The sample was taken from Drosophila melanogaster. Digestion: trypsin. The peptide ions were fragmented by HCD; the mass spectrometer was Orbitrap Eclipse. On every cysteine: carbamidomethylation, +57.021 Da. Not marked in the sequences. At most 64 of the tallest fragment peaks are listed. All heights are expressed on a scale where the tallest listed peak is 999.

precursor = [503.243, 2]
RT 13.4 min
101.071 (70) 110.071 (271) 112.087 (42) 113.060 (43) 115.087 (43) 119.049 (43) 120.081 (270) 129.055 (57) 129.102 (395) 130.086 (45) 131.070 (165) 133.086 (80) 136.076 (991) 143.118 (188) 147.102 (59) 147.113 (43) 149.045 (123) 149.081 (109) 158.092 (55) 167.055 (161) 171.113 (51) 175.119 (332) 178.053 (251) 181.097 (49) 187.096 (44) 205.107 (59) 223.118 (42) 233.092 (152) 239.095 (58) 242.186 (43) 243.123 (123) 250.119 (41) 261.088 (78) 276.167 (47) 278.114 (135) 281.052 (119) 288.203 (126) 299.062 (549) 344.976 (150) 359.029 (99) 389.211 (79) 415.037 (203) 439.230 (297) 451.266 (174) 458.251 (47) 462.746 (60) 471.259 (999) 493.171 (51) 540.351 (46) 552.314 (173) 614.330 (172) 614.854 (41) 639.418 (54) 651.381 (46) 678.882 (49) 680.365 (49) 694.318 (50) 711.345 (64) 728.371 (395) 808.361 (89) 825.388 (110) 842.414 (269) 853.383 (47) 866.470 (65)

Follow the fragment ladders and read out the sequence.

Neutral mass 1004.471 Da (precursor m/z 503.243, 2+).

For the y series, read from the C-terminus and start from water plus a proton (19.018):
y1 175.119: +156.101 = R
y2 288.203: +113.084 = L/I
y3 451.266: +163.063 = Y
y4 614.330: +163.064 = Y
y5 728.371: +114.041 = N
y6 842.414: +114.043 = N
Gap from the last y ion to MH+: 163.06 = Y

The peptide in the match is YNNYYLR, at 1004.472 Da by calculation. The mass differences alone cannot distinguish L from I.

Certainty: 0.99
Peaks accounted for:
m/z 136.076: Y immonium
m/z 728.371: y5
m/z 175.119: y1
m/z 842.414: y6
m/z 451.266: y3
m/z 614.330: y4
m/z 278.114: b2
m/z 288.203: y2
m/z 825.388: y6-NH3
m/z 261.088: b2-NH3
m/z 711.345: y5-NH3
m/z 158.092: y1-NH3
m/z 112.087: R-NH3 immonium
m/z 250.119: a2
Looks chimeric with: GLIKQVVQHHSQVIYTR, 4+, precursor 502.29. Ions: b2 171.113, y2 276.167, y3 439.230, b5 540.351, y4 552.314, b6 639.418, y5 651.381, y7 866.470